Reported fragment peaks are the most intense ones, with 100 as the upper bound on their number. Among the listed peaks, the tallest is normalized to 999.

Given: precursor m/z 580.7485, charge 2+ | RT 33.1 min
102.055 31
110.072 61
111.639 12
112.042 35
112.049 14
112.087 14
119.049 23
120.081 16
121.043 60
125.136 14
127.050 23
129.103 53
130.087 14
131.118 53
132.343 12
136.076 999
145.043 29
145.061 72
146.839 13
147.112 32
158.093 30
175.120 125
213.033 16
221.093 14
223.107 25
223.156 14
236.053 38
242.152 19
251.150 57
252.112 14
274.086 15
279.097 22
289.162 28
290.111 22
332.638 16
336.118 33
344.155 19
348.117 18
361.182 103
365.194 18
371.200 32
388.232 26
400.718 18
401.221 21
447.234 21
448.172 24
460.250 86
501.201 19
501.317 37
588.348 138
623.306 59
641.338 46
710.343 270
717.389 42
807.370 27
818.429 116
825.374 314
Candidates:
1) DGYDSYVGER 99%
Formula: C49H69N13O20; Calculated monoisotopic mass: 1159.4782 Da; Explained intensity: 62%; Bond coverage: 6 of 9; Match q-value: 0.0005; Source protein: ABC transporter ATP-binding protein/permease (TPE_2324, S6A1M6)
Fragment assignments: imm(Y) 136.076; y7 825.374; y6 710.343; y1 175.120; y3 361.182; y4 460.250; a2 145.061; y5 623.306; b3 336.118; imm(E) 102.055; y1-NH3 158.093; int YD 279.097; y3-NH3 344.155; imm(R-NH3) 112.087; int GY 221.093

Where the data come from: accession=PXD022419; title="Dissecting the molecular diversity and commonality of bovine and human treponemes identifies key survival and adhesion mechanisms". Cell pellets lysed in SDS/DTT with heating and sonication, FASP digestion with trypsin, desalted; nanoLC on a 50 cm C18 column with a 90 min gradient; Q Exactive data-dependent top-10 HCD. Experimental condition: organism: Treponema pedis; material: cell pellet. Proteolytic enzyme: trypsin. Which instrument? Q Exactive.